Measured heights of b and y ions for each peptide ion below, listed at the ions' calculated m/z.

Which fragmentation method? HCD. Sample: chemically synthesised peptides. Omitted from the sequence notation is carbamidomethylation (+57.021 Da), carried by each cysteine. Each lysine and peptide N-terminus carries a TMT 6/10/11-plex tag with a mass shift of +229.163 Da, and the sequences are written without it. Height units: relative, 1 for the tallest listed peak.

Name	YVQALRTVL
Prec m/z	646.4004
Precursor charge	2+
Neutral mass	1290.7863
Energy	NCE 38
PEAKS
899.567,0.55 "y8"
804.482,0.41 "b5"
800.499,0.32 "y7"
691.398,1.00 "b4"
672.440,0.19 "y6"
620.361,0.60 "b3"
601.403,0.10 "y5"
580.853,0.33 "b8++"
531.319,0.35 "b7++"
492.302,0.51 "b2"
488.319,0.12 "y4"
480.795,0.88 "b6++"
450.287,0.02 "y8++"
393.234,0.82 "b1"
332.218,0.01 "y3"
231.170,0.16 "y2"
132.102,0.05 "y1"
END

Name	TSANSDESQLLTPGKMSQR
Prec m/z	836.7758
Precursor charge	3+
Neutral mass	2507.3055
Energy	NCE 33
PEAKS
1476.738,0.06 "b12"
1375.690,0.10 "b11"
1359.798,0.13 "y10"
1262.606,0.19 "b10"
1246.714,0.35 "y9"
1167.604,0.19 "b18++"
1149.522,0.45 "b9"
1133.630,0.52 "y8"
1103.575,0.03 "b17++"
1032.582,1.00 "y7"
1021.464,0.26 "b8"
1010.520,0.06 "y16++"
934.432,0.32 "b7"
852.469,0.13 "y13++"
805.389,0.61 "b6"
787.948,0.06 "y12++"
744.432,0.10 "y11++"
690.362,0.16 "b5"
680.403,0.13 "y10++"
623.861,0.06 "y9++"
603.330,0.29 "b4"
567.319,0.23 "y8++"
521.250,0.06 "y4"
516.795,0.32 "y7++"
489.287,0.13 "b3"
418.250,0.13 "b2"
390.210,0.03 "y3"
331.218,0.13 "b1"
175.119,0.26 "y1"
END

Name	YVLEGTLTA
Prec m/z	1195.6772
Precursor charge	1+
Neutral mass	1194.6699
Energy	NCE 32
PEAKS
1106.630,0.19 "b8"
1005.582,0.31 "b7"
892.498,0.67 "b6"
803.451,0.01 "y8"
791.450,0.37 "b5"
734.429,0.80 "b4"
704.383,0.01 "y7"
605.386,0.70 "b3"
492.302,1.00 "b2"
393.234,0.78 "b1"
191.103,0.01 "y2"
END

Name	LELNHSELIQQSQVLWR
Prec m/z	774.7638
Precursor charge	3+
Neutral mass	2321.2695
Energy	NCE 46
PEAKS
1270.727,0.02 "y10"
1157.643,0.04 "y9"
1052.557,0.02 "b7"
1044.558,0.07 "y8"
923.515,0.01 "b6"
916.500,0.05 "y7"
836.483,0.03 "b5"
788.441,0.07 "y6"
701.409,0.07 "y5"
699.424,1.00 "b4"
585.381,0.41 "b3"
583.324,0.04 "b8++"
573.351,0.05 "y4"
526.782,0.14 "b7++"
474.282,0.10 "y3"
472.297,0.76 "b2"
462.261,0.20 "b6++"
418.745,0.31 "b5++"
361.198,0.13 "y2"
343.254,0.25 "b1"
175.119,0.36 "y1"
END

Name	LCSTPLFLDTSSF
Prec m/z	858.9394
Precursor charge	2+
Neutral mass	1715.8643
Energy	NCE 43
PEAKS
1276.681,0.02 "b9"
1161.654,0.02 "b8"
1048.570,0.20 "b7"
901.501,0.79 "b6"
788.417,0.02 "b5"
691.365,1.00 "b4"
590.317,0.33 "b3"
503.285,0.28 "b2"
343.254,0.24 "b1"
340.150,0.01 "y3"
253.118,0.14 "y2"
166.086,0.18 "y1"
END

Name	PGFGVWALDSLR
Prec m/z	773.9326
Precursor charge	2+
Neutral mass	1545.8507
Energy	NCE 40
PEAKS
1259.662,0.01 "b10"
1220.642,0.03 "y11"
1172.630,0.06 "b9"
1163.621,0.02 "y10"
1057.603,0.02 "b8"
1016.552,0.05 "y9"
959.531,0.02 "y8"
944.519,0.11 "b7"
873.482,0.12 "b6"
860.462,0.04 "y7"
687.403,0.31 "b5"
674.383,0.04 "y6"
603.346,0.03 "y5"
588.334,0.22 "b4"
531.313,0.10 "b3"
490.262,0.06 "y4"
384.244,0.17 "b2"
375.235,1.00 "y3"
327.223,0.01 "b1"
288.203,0.07 "y2"
175.119,0.57 "y1"
END

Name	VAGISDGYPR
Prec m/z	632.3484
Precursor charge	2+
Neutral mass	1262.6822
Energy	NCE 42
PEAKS
992.525,0.03 "b8"
935.458,0.13 "y9"
864.421,0.05 "y8"
829.462,0.16 "b7"
807.400,0.02 "y7"
772.440,0.21 "b6"
694.315,0.03 "y6"
657.413,0.04 "b5"
607.283,0.02 "y5"
570.381,0.14 "b4"
492.257,1.00 "y4"
457.297,0.28 "b3"
435.235,0.03 "y3"
400.276,0.16 "b2"
329.239,0.32 "b1"
272.172,0.23 "y2"
175.119,0.18 "y1"
END

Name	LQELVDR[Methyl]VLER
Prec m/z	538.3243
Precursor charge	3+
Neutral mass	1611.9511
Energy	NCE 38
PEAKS
927.535,0.17 "b6"
812.508,0.05 "b5"
719.927,0.30 "b10++"
713.440,0.26 "b4"
686.431,0.05 "y5"
655.406,0.12 "b9++"
635.859,0.08 "y10++"
600.355,0.68 "b3"
598.864,0.08 "b8++"
571.830,0.03 "y9++"
549.329,0.12 "b7++"
516.314,0.25 "y4"
507.309,0.21 "y8++"
471.313,0.26 "b2"
450.767,0.02 "y7++"
417.246,0.17 "y3"
401.233,0.03 "y6++"
343.719,0.73 "y5++"
343.254,0.20 "b1"
304.162,0.07 "y2"
175.119,1.00 "y1"
END

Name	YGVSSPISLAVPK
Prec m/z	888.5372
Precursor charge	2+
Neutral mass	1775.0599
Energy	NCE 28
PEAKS
1383.841,0.02 "y12"
1303.746,0.37 "b11"
1227.751,0.06 "y10"
1204.677,0.15 "b10"
1140.719,0.03 "y9"
1133.640,0.06 "b9"
1053.687,0.10 "y8"
1020.556,0.05 "b8"
933.524,0.06 "b7"
843.550,0.05 "y6"
756.518,0.03 "y5"
723.387,0.17 "b5"
643.434,0.07 "y4"
636.355,0.08 "b4"
572.397,0.08 "y3"
549.323,0.10 "b3"
473.328,1.00 "y2"
450.255,0.03 "b2"
393.234,0.06 "b1"
376.276,0.04 "y1"
END

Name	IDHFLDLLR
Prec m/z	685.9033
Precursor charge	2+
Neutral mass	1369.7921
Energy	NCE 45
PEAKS
1028.552,0.04 "y8"
970.520,0.15 "b6"
913.525,0.35 "y7"
855.493,0.04 "b5"
776.466,0.09 "y6"
742.409,0.14 "b4"
629.398,0.06 "y5"
595.340,0.76 "b3"
516.314,0.10 "y4"
485.763,0.38 "b6++"
458.281,1.00 "b2"
428.250,0.03 "b5++"
401.287,0.86 "y3"
371.708,0.19 "b4++"
343.254,0.20 "b1"
288.203,0.12 "y2"
175.119,0.94 "y1"
END

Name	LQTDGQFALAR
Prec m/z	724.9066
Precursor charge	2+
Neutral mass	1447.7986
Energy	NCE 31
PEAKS
1274.694,0.24 "b10"
1203.657,0.17 "b9"
1106.559,0.51 "y10"
1090.573,0.36 "b8"
1019.536,0.15 "b7"
978.500,0.27 "y9"
877.453,0.15 "y8"
872.468,0.29 "b6"
762.426,1.00 "y7"
744.409,0.04 "b5"
705.404,0.08 "y6"
687.387,0.97 "b4"
577.346,0.04 "y5"
572.361,0.08 "b3"
471.313,0.25 "b2"
343.254,0.42 "b1"
246.156,0.03 "y2"
175.119,0.40 "y1"
END

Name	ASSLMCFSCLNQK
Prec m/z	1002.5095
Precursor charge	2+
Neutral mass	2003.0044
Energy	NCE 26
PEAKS
1703.812,0.27 "y12"
1628.743,0.24 "b12"
1616.780,0.26 "y11"
1529.748,0.19 "y10"
1500.685,0.17 "b11"
1416.664,0.59 "y9"
1386.642,0.23 "b10"
1285.623,1.00 "y8"
1273.558,0.28 "b9"
1125.592,0.50 "y7"
1113.527,0.27 "b8"
1026.495,0.49 "b7"
978.524,0.95 "y6"
891.492,0.29 "y5"
879.427,0.54 "b6"
852.409,0.16 "y12++"
731.461,0.17 "y4"
719.396,0.78 "b5"
618.377,0.40 "y3"
588.355,0.59 "b4"
504.334,0.23 "y2"
475.271,0.25 "b3"
388.239,0.25 "b2"
376.276,0.54 "y1"
301.207,0.41 "b1"
END